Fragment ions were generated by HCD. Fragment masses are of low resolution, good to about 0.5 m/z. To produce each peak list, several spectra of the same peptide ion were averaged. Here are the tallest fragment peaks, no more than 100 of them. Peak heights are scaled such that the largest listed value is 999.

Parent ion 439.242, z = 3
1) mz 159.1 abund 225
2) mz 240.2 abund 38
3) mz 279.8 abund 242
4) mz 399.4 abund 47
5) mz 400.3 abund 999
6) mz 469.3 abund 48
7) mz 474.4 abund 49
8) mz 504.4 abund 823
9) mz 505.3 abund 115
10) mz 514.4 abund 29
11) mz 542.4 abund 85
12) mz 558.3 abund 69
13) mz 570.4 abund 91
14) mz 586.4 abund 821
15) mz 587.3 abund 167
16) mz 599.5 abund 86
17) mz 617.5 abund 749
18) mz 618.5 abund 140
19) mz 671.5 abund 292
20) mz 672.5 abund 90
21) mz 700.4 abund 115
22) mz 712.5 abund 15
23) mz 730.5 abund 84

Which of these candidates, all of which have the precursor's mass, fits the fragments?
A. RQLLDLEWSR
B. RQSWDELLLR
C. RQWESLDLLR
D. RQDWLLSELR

D = RQDWLLSELR. Matched b and y fragment ions: 0 for A, 3 for B, 2 for C and 6 for D.

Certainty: 0.99
Peak labels: 159.1 imm(W) | 399.4 y3-H2O+ | 400.3 b3+ | 504.4 y4+ | 505.3 y4+ iso1 | 558.3 a4+ | 586.4 b4+ | 587.3 b4+ iso1 | 599.5 y5-H2O+ | 617.5 y5+ | 618.5 y5+ iso1 | 671.5 a5+ | 712.5 y6-H2O+ | 730.5 y6+